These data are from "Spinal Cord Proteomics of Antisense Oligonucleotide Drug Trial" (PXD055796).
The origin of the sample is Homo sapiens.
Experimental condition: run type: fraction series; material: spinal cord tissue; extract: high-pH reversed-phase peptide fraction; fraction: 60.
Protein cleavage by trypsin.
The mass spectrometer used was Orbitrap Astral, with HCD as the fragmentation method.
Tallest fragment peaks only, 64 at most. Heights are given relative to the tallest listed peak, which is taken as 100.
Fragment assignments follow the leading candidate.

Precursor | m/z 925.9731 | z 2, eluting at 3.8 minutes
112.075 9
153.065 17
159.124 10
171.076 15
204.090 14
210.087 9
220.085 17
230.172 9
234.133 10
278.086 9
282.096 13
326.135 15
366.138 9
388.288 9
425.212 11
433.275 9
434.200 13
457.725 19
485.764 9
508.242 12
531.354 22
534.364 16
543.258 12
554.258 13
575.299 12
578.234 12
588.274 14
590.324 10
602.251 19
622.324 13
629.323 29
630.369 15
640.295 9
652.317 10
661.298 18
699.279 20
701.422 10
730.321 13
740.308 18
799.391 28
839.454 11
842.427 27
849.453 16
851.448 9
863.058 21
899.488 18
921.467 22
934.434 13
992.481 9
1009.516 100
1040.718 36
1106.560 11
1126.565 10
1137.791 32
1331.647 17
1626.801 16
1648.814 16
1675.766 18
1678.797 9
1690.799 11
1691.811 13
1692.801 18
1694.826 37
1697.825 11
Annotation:
425.212 → y3
554.258 → y4
1331.647 → y11
Rank 1: (+304.21)-SQHGEPLLMEYSR
Probability correct: 0.85
Calculated monoisotopic mass: 1849.9317 Da | Matched intensity: 4% | Cleavages seen: 3 of 12 | Protein match: Galactose-1-phosphate uridylyltransferase (GALT, P07902) | Protein positions: 211-223 | Species: Homo sapiens